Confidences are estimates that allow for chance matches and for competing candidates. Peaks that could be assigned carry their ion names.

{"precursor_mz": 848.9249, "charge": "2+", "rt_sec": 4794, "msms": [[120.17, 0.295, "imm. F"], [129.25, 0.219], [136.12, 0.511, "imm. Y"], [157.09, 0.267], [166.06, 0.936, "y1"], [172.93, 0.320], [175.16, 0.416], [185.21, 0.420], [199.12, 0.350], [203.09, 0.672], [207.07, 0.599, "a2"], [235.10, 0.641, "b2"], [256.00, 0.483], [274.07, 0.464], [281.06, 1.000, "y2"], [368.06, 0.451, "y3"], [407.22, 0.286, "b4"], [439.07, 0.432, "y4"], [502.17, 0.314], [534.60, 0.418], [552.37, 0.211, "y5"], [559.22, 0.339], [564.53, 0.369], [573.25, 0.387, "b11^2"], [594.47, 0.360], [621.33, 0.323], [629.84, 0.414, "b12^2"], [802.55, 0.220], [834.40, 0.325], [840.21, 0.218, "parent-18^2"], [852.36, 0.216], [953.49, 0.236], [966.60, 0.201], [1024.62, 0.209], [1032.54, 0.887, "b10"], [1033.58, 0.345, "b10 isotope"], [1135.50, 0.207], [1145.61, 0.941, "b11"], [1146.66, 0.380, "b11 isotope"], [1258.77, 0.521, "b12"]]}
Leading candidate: AYATGPDKDLLLASDF 99%
Calculated monoisotopic mass: 1695.8356 Da | Error: -0.2 ppm | Bonds covered: 8 of 15 | Precursor neutral mass: 1695.835 Da | Specificity: one end was not made by the enzyme

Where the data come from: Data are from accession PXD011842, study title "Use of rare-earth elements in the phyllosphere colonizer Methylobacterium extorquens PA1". Species sampled: Methylorubrum extorquens PA1. Sample conditions: strain: PA1; material: bacterial cells. The peptides result from digestion with trypsin. Run on Orbitrap Fusion, fragmented with HCD. Fragment masses are of low resolution, good to about 0.5 m/z.